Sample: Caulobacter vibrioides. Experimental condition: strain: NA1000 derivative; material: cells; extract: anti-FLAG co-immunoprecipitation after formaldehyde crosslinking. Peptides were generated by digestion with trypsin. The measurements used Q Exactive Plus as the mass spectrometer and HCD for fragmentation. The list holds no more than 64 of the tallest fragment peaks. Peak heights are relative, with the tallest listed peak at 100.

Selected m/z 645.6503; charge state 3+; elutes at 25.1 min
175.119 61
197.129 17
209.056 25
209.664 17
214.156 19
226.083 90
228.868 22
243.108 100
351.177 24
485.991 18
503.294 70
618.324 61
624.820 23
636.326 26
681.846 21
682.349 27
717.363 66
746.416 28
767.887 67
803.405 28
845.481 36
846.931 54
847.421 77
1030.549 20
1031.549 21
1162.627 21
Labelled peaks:
m/z 175.119: y1
m/z 226.083: b2-17
m/z 243.108: b2
m/z 503.294: y4
m/z 618.324: y5
m/z 624.820: y11^2+
m/z 681.846: y12^2+
m/z 682.349: y12^2+ 13C
m/z 717.363: y13^2+
m/z 746.416: y6
m/z 767.887: y14^2+
m/z 803.405: y15^2+
m/z 845.481: y7
m/z 846.931: y16^2+
m/z 1030.549: y9
m/z 1031.549: y9 13C
Hits:
1. NQSATANSMNAVKDSLQR (confidence 0.99)
Modifications: none | Molecular formula: C76H131N27O30S | Theoretical neutral mass: 1933.9276 Da | Explained intensity: 74% | Bond coverage: 12 of 17 | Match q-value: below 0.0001 | Species: Caulobacter vibrioides | Residues the ladder does not order: N1-Q2, S8-M9, N10-A11, S15-Q17